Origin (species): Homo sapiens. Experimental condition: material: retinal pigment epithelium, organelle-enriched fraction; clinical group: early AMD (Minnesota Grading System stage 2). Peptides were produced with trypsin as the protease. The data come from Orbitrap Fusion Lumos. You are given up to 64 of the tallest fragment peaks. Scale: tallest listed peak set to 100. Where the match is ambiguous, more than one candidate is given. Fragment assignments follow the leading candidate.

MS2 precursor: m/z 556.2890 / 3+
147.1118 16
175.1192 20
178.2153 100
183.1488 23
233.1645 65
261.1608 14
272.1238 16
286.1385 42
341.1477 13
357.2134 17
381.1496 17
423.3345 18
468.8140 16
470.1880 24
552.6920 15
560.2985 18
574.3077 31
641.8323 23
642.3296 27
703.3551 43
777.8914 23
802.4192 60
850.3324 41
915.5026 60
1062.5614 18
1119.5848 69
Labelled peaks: {"y1 +R": 175.1192, "y4 +HYV": 574.3077, "y5 +E": 703.3551, "y6 +V": 802.4192, "y7 +L": 915.5026, "y8 +F": 1062.5614, "y9 +G": 1119.5848, "y9(2+)": 560.2985, "y10(2+) +Y": 641.8323, "b3 +IGD": 286.1385, "int. FL-28": 233.1645, "int. FL": 261.1608, "int. GDV": 272.1238, "y10(2+) 13C": 642.3296}
Best match: IGDVYGFLVEHYVR, very high, 99%
Modifications: none
Chemical formula: C79H115N19O21
Matched intensity: 61%
Backbone bonds with an ion: 9 of 13
Protein: Intraflagellar transport protein 140 homolog (IFT140, Q96RY7)
Protein positions: 1375-1388
Protein's organism: Homo sapiens
Residues whose order the peaks leave open: I1-D3, H11-V13